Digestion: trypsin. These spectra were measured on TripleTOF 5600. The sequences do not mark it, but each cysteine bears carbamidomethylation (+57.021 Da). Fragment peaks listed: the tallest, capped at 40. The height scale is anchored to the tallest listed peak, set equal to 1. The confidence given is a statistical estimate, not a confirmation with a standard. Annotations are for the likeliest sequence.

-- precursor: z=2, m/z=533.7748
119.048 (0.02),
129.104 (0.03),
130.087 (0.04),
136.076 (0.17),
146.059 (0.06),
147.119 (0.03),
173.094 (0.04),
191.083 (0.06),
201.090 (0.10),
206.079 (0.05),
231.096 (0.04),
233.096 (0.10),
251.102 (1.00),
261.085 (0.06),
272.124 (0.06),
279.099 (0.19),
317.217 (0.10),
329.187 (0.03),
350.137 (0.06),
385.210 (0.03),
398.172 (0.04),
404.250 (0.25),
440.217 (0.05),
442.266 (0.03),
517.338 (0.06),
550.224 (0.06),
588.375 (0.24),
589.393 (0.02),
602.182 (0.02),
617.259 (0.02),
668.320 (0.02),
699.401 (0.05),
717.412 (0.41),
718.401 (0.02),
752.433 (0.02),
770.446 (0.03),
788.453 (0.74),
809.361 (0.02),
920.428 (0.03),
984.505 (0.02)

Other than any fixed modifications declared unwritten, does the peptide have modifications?
Nope.

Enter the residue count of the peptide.
Residue count: 10.

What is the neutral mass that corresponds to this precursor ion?
It is 1065.535 Da, since (m/z − 1.00728) × 2 gives that value.

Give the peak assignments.
129.10 = y1-H2O, 130.09 = y1-NH3, 136.08 = immonium Y, 173.09 = AE-CO internal, 201.09 = AE internal, 251.10 = a2, 261.09 = b2-H2O, 272.12 = AEA internal, 279.10 = b2, 317.22 = y3, 350.14 = b3, 385.21 = AEAI internal, 404.25 = y4, 517.34 = y5, 550.22 = b5, 588.38 = y6, 699.40 = y7-H2O, 717.41 = y7, 770.45 = y8-H2O, 788.45 = y8, 920.43 = b9

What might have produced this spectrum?
DYAEAISGIK (confident, 99%)